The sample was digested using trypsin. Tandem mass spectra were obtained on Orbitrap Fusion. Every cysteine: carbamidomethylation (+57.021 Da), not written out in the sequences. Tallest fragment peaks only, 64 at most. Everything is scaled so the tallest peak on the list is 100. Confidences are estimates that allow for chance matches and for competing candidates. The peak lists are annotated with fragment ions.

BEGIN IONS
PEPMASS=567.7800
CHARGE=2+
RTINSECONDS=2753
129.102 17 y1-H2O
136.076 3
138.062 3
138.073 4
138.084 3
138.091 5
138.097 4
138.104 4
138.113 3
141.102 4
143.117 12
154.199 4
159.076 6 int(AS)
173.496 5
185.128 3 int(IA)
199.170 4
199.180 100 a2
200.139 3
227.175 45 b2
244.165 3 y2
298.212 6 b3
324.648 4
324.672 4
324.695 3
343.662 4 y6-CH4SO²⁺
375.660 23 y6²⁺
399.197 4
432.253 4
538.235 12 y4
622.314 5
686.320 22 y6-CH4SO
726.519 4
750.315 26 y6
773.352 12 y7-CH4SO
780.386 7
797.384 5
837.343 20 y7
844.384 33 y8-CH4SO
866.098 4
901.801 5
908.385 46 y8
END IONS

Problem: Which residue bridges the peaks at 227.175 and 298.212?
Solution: The residue mass of alanine (A) is 71.037, which matches the gap of 71.037.

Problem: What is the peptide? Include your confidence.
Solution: {"LIASPDM[+15.9949]M[+15.9949]PK": "99%"}

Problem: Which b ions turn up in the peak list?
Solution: b2 and b3.